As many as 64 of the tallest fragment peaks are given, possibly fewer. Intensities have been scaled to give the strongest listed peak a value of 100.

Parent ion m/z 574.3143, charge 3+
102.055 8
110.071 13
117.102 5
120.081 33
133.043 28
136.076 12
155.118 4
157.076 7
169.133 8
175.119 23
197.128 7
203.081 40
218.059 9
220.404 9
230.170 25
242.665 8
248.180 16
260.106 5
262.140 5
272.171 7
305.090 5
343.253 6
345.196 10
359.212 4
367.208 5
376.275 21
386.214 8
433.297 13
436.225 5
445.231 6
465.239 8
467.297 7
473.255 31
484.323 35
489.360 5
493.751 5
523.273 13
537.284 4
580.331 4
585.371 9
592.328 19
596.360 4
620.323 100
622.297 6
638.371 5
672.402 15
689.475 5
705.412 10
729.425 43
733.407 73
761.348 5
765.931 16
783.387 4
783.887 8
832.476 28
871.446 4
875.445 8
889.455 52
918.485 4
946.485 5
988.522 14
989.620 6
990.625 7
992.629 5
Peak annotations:
  102.055 Imm-E
  120.081 Imm-F
  133.043 Imm-C(cam)
  169.133 int(PV-CO)
  175.119 y1
  197.128 int(PV)
  218.059 int(C(cam)G)
  230.170 intact tag
  242.665 y4 2+
  260.106 int(VC(cam))
  305.090 int(C(cam)GS)
  359.212 b1
  436.225 y8-H2O 2+
  445.231 y8 2+
  467.297 y4-NH3
  473.255 b2
  484.323 y4
  585.371 y5
  592.328 a3
  620.323 b3
  672.402 y6
  705.412 a4
  729.425 y7
  733.407 b4
  832.476 b5
  871.446 y8-H2O
  889.455 y8
  988.522 y9
Assignment: (tmt)-ENFLVC(cam)GSTPVIR, probability 99%
Monoisotopic mass: 1719.9181 Da | Precursor mass error: +1.7 ppm | Intensity explained: 66% | Order not fixed by the main ion series: P10-I12

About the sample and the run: Sample origin: Oceanidesulfovibrio marinus. Sample conditions: run type: fraction series; strain: CS1; material: cells. Proteins were digested with trypsin. Acquired on Q Exactive Plus with HCD.